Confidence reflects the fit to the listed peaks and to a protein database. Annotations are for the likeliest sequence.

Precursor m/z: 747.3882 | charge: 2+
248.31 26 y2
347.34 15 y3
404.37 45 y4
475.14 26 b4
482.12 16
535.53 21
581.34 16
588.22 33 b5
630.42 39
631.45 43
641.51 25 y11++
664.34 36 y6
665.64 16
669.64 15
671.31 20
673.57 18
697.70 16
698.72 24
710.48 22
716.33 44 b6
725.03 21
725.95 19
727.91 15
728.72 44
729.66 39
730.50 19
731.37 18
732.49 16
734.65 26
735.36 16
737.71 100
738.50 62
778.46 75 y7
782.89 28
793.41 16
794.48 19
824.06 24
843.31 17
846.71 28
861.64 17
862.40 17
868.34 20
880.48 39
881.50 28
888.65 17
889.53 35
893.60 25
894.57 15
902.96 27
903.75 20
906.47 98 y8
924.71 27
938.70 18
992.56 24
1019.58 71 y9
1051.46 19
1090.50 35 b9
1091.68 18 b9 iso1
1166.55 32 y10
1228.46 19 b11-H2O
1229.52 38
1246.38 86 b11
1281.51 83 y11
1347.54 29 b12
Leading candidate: VIDFLQNEMGVTK
Posterior probability: 0.99
Mods: none
Theoretical neutral mass: 1492.7596 Da
Intensity explained: 40%
Bond coverage: 10 of 12

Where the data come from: Species in the dataset: Bathymodiolus thermophilus and Bathymodiolus azoricus. Sample details: material: gill tissue. The proteins were cleaved with trypsin. MS2 resolution: low (0.5 m/z tolerance).